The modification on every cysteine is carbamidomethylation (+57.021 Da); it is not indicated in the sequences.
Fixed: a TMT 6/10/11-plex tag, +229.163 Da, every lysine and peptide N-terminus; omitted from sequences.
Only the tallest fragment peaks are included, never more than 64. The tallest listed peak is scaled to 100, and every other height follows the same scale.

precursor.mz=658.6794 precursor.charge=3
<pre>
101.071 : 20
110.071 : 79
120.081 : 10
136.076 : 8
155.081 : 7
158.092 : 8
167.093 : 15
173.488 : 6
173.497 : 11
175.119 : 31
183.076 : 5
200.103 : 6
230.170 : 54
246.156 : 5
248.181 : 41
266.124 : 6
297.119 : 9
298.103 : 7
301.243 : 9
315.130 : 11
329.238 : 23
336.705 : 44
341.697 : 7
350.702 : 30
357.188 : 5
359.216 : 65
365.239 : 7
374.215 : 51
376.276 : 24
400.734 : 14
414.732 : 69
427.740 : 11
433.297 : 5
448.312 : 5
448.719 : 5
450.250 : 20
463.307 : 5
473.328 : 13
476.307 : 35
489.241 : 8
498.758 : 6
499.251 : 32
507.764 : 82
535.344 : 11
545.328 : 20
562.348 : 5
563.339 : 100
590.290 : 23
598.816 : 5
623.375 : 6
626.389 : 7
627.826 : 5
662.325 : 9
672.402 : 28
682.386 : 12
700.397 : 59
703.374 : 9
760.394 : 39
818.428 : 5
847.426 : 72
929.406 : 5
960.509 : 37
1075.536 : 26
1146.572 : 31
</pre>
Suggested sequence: VFSHQADLSGITDQAR 0.99
PTMs: only the fixed ones
Monoisotopic mass: 1973.0169 Da
Precursor error: -0.3 ppm
Bond coverage: 15 of 15
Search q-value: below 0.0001
Measured neutral mass: 1973.016 Da
Order not fixed by the main ion series: none
Annotated peaks: 101.071 [imm. Q], 110.071 [imm. H], 120.081 [imm. F], 158.092 [y(1)-NH3], 175.119 [y(1)], 200.103 [QA internal], 230.170 [whole tag], 246.156 [y(2)], 266.124 [HQ internal], 301.243 [a(1)], 315.130 [QAD internal], 329.238 [b(1)], 341.697 [b(4)-H2O 2+], 350.702 [b(4) 2+], 357.188 [y(3)-NH3], 374.215 [y(3)], 414.732 [b(5) 2+], 448.312 [a(2)], 450.250 [b(6) 2+], 476.307 [b(2)], 489.241 [y(4)], 498.758 [b(7)-H2O 2+], 499.251 [b(7)-NH3 2+], 507.764 [b(7) 2+], 535.344 [a(3)], 545.328 [b(3)-H2O], 563.339 [b(3)], 590.290 [y(5)], 598.816 [b(9)-H2O 2+], 672.402 [a(4)], 682.386 [b(4)-H2O], 700.397 [b(4)], 703.374 [y(6)], 760.394 [y(7)], 847.426 [y(8)], 960.509 [y(9)], 1075.536 [y(10)], 1146.572 [y(11)]

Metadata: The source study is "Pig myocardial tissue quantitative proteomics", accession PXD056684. This sample is of Sus scrofa domesticus origin. Proteins were digested with trypsin. Instrument used: Orbitrap Fusion. Fragmentation used: HCD.